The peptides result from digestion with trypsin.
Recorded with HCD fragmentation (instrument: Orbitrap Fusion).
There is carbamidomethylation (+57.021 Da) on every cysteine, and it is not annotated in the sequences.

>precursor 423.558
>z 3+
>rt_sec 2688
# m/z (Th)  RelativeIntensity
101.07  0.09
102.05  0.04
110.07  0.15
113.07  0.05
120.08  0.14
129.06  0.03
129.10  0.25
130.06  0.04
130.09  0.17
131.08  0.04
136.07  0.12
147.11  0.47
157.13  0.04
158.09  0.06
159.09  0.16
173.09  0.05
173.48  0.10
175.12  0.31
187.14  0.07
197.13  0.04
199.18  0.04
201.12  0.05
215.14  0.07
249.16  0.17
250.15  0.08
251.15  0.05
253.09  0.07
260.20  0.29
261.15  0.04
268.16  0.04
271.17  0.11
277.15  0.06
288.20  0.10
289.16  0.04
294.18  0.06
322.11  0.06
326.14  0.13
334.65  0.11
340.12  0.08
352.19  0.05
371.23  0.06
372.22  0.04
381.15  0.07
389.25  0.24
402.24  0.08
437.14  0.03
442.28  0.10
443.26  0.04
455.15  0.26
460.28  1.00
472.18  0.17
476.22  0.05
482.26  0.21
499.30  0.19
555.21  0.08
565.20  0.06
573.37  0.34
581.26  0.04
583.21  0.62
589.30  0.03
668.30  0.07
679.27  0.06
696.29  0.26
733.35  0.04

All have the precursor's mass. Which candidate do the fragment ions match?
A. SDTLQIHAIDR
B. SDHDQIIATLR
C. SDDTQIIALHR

Option B.

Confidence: 99%
Peaks accounted for: immonium Q = 101.07, immonium H = 110.07, y1-NH3 = 158.09, AT internal = 173.09, y1 = 175.12, TL-CO internal = 187.14, TL-H2O internal = 197.13, TL internal = 215.14, DH internal = 253.09, y2-NH3 = 271.17, y2 = 288.20, b3-H2O = 322.11, b3 = 340.12, y3-NH3 = 372.22, HDQ internal = 381.15, y3 = 389.25, b4-H2O = 437.14, y4-H2O = 442.28, b4 = 455.15, y4 = 460.28, a5 = 555.21, b5-H2O = 565.20, y5 = 573.37, b5 = 583.21, a6 = 668.30, b6-NH3 = 679.27, b6 = 696.29